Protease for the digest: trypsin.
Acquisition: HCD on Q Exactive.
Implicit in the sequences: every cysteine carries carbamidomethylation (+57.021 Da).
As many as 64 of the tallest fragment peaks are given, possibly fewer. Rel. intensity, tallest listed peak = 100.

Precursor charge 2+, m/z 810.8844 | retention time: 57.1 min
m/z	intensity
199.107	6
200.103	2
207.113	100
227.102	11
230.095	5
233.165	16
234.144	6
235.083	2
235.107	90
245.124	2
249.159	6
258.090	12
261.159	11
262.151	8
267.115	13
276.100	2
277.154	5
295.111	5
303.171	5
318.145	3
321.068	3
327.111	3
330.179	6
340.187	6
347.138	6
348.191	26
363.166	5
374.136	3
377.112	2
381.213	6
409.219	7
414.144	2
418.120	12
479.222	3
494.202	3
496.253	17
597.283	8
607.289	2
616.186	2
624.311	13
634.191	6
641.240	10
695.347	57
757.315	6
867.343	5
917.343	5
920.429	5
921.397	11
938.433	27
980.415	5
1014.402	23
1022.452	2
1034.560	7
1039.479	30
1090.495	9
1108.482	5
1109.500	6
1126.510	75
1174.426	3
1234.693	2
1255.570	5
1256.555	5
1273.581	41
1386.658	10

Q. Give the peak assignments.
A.
- a2, 207.113
- b2, 235.107
- y10, 1126.510
- y6, 695.347
- y11, 1273.581
- y9, 1039.479
- y8, 938.433
- b3, 348.191
- y4, 496.253
- int FL-CO, 233.165
- y5, 624.311
- int FL, 261.159
- y12, 1386.658
- y2, 262.151
- y3, 409.219
- b3-H2O, 330.179
- y11-H2O, 1255.570
- y11-NH3, 1256.555
- int QSF, 363.166
- y8-H2O, 920.429
- y4-NH3, 479.222
- int AQ, 200.103
- y2-NH3, 245.124
- y5-NH3, 607.289
- y9-NH3, 1022.452

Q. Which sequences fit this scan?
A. SFLFSTQDAQSFSR
Certainty: high, 99%